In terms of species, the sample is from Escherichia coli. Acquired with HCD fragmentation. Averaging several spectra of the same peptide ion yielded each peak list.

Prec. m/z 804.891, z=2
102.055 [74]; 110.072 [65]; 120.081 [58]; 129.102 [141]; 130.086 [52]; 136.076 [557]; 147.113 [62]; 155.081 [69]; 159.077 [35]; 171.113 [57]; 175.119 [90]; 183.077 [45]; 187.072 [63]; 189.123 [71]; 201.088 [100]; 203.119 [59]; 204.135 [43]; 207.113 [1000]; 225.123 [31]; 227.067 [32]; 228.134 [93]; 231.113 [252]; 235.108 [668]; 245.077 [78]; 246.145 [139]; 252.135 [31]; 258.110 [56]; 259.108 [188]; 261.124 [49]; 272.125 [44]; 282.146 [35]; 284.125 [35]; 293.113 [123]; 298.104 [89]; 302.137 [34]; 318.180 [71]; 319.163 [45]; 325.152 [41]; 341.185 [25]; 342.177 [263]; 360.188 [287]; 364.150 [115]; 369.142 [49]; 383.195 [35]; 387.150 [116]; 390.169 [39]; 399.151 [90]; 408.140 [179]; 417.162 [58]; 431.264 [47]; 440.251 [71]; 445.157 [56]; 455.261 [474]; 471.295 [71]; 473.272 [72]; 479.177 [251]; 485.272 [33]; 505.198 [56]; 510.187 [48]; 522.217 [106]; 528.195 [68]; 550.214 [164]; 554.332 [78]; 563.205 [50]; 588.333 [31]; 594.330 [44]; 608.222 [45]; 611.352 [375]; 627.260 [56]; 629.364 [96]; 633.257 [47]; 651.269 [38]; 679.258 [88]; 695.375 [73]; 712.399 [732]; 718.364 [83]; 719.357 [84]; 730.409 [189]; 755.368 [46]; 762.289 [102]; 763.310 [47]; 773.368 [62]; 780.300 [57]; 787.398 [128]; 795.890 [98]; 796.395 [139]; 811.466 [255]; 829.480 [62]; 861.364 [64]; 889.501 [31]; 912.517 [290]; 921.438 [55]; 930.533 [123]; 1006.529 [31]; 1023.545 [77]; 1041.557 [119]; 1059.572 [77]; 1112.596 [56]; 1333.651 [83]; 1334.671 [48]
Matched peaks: [(189.123, "y1"), (246.145, "y2"), (360.188, "y3"), (473.272, "y4"), (629.364, "y6"), (730.409, "y7"), (829.480, "y8"), (930.533, "y9"), (1059.572, "y10"), (235.108, "b2"), (364.150, "b3"), (479.177, "b4"), (550.214, "b5"), (679.258, "b6"), (780.300, "b7"), (171.113, "y1-H2O"), (228.134, "y2-H2O"), (342.177, "y3-H2O"), (455.261, "y4-H2O"), (712.399, "y7-H2O"), (811.466, "y8-H2O"), (912.517, "y9-H2O"), (1041.557, "y10-H2O"), (1112.596, "y11-H2O"), (762.289, "b7-H2O"), (861.364, "b8-H2O"), (207.113, "a2"), (522.217, "a5"), (651.269, "a6"), (795.890, "precursor-H2O²⁺"), (159.077, "internal-TG"), (183.077, "internal-AE-H2O"), (187.072, "internal-DA"), (201.088, "internal-AE"), (227.067, "internal-ED-H2O"), (245.077, "internal-ED"), (284.125, "internal-AET-H2O"), (293.113, "internal-YE"), (302.137, "internal-AET"), (408.140, "internal-YED"), (417.162, "internal-DAET"), (445.157, "internal-EDAE"), (102.055, "immonium E"), (136.076, "immonium Y"), (796.395, "precursor-H2O²⁺+i")]
Candidate sequences: {"AYEDAETVTGVINGK[Acetyl]": "99%"}
PTMs: acetylation on K15 | Intensity explained: 67% | Backbone bonds with an ion: 12 of 14 | Species: Escherichia coli | Order not fixed by the main ion series: A1-Y2, G10-V11